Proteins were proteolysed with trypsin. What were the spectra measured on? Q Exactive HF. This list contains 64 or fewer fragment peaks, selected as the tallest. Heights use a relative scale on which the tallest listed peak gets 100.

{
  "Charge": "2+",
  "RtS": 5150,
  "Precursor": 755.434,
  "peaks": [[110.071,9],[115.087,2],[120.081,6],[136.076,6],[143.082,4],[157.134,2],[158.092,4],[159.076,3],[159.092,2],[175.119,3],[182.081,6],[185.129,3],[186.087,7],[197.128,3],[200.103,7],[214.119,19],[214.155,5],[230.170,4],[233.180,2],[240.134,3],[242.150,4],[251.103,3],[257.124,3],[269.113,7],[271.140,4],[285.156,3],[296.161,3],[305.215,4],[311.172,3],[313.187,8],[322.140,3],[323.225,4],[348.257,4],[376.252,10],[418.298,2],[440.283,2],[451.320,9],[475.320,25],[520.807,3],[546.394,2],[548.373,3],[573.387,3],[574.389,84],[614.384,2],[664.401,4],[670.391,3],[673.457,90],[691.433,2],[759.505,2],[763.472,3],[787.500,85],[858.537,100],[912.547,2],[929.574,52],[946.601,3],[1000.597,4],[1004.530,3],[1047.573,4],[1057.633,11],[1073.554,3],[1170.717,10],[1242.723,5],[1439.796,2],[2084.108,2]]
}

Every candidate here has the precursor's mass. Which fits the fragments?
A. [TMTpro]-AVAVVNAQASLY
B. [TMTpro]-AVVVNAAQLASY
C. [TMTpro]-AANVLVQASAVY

B

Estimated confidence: almost certain, 99%
Labelled peaks: internal AA-CO at 115.087 | immonium Y at 136.076 | internal AA at 143.082 | internal LA-CO at 157.134 | internal NA-CO at 158.092 | internal AS at 159.076 | y1 at 182.081 | internal LA at 185.129 | internal NA at 186.087 | internal AQ at 200.103 | internal VN at 214.119 | internal QL-CO at 214.155 | internal QL at 242.150 | y2-H2O at 251.103 | internal NAA at 257.124 | y2 at 269.113 | internal AAQ at 271.140 | internal VNA at 285.156 | cleaved tag at 305.215 | internal VVN at 313.187 | y3-H2O at 322.140 | a1 at 348.257 | b1 at 376.252 | b2 at 475.320 | a3 at 546.394 | b3 at 574.389 | b4 at 673.457 | a5 at 759.505 | b5 at 787.500 | b6 at 858.537 | b7-NH3 at 912.547 | b7 at 929.574 | b8 at 1057.633 | b9 at 1170.717